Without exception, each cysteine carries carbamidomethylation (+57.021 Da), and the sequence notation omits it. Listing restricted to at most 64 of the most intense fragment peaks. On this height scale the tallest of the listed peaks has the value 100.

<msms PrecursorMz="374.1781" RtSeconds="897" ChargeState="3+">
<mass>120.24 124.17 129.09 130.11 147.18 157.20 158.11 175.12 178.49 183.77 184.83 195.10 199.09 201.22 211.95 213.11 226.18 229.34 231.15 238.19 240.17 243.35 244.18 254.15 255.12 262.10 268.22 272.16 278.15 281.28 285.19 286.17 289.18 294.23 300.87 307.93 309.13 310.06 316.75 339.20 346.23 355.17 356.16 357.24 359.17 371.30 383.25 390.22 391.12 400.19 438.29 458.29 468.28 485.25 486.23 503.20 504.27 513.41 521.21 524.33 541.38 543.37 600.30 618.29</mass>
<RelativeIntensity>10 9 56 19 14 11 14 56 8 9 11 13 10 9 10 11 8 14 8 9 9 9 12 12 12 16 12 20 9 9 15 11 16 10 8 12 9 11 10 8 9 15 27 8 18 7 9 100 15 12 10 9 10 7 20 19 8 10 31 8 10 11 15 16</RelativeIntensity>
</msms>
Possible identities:
#1 MKENPMTNR	98%
Mods: none; Calculated monoisotopic mass: 1119.5165 Da; Intensity explained: 35%; Cleavages seen: 5 of 8; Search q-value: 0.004; From protein: Sulfotransferase 1C2 (SULT1C2, O00338); Position in protein: 233-241
Peak labels:
y1	175.12
y2	289.18
y3	390.22
y4	521.21
y5	618.29
b4	503.20
b5	600.30
y1-NH3	158.11
y2-NH3	272.16
b3-H2O	371.30
b4-H2O	485.25
b5++ or y5-H2O++	300.87
y3 13C	391.12
b4 13C	504.27

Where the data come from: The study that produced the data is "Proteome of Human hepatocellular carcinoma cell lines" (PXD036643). This one is from Homo sapiens. The sample: run type: fraction series; strain: HCCLM3; material: cultured cells; health: hepatocellular carcinoma; medium: DMEM with 10% fetal bovine serum; extract: whole-cell lysate tryptic peptides, high-pH reversed-phase fractionated; fraction: 3. The peptides come from proteins digested with trypsin. The spectra come from Q Exactive HF, and fragmentation was by HCD. Fragment tolerance: 0.5 m/z.